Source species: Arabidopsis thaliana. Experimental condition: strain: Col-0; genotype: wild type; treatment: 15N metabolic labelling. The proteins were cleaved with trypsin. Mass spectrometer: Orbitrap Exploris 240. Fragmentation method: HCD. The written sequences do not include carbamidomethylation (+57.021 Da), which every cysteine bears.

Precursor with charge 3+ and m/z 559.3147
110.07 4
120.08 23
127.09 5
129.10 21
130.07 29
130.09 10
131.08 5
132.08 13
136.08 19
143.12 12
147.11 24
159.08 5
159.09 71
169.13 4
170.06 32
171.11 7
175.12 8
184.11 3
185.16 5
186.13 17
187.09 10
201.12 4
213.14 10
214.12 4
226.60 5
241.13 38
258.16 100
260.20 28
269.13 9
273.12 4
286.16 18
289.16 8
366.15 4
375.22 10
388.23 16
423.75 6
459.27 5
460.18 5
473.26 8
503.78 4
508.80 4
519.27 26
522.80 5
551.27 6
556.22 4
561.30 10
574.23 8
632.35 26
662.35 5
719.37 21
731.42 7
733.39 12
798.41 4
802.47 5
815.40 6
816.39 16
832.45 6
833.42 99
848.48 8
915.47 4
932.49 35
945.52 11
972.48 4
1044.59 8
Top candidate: AKREEIFAVIMVGGR
Assignment confidence: 99%
Other contenders: nothing close
Error: -1.0 ppm
Share of listed intensity explained: 16%
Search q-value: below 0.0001
Neutral mass: 1674.922 Da
Order not shown by the fragments: A1-F7
Peaks accounted for:
120.08  Imm-F
175.12  y1
289.16  y3
388.23  y4
473.26  b8(2+)
519.27  y5
522.80  b9(2+)
632.35  y6
731.42  y7
802.47  y8
945.52  b8
1044.59  b9
Further peaks fit a co-eluting peptide: WVNGTWDLK (2+), giving y1 147.11, y2 260.20, b2 286.16, y3 375.22, y4 561.30, y5 662.35, y6 719.37, y7 833.42, y8 932.49